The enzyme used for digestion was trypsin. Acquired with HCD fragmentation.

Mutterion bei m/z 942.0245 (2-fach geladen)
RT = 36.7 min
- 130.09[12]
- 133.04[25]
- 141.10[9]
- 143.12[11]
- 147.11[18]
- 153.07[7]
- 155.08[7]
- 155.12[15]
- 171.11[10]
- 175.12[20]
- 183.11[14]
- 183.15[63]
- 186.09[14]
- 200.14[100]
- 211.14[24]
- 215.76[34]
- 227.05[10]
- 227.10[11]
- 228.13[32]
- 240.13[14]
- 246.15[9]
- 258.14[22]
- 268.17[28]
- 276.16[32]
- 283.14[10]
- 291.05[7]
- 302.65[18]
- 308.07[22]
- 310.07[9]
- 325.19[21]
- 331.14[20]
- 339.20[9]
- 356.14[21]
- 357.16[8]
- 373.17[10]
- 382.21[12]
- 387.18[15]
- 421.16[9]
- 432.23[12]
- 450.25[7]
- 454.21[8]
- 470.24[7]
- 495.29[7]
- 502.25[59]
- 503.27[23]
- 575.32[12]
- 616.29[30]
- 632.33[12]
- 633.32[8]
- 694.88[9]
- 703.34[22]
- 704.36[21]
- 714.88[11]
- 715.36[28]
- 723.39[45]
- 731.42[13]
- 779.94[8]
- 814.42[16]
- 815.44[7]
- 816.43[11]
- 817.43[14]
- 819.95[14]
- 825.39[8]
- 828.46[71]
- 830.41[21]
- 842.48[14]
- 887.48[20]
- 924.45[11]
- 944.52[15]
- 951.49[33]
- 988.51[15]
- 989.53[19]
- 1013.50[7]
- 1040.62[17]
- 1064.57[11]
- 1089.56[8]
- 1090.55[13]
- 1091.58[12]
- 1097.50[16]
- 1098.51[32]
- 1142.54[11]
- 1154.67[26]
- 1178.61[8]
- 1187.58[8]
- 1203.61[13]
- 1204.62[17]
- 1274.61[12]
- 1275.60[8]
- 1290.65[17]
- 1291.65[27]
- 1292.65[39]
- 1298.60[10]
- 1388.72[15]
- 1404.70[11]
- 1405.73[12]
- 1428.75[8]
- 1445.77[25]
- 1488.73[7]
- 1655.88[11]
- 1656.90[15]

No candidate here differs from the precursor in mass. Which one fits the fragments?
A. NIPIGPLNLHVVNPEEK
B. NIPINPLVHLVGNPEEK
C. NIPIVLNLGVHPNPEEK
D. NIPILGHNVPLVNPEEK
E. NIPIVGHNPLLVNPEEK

Choice A (NIPIGPLNLHVVNPEEK).

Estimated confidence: 0.99
Peak assignments: [(147.11, "y1"), (276.16, "y2"), (502.25, "y4"), (616.29, "y5"), (715.36, "y6"), (814.42, "y7"), (951.49, "y8"), (1064.57, "y9"), (1178.61, "y10"), (694.88, "y12^2"), (1445.77, "y13"), (723.39, "y13^2"), (779.94, "y14^2"), (828.46, "y15^2"), (228.13, "b2"), (325.19, "b3"), (495.29, "b5"), (130.09, "y1-NH3"), (258.14, "y2-H2O"), (1428.75, "y13-NH3"), (714.88, "y13-NH3^2"), (819.95, "y15-NH3^2"), (575.32, "b6-NH3"), (731.42, "b14-NH3^2"), (200.14, "a2"), (268.17, "internal PIG"), (356.14, "internal PEE"), (382.21, "internal GPLN"), (450.25, "internal HVVN")]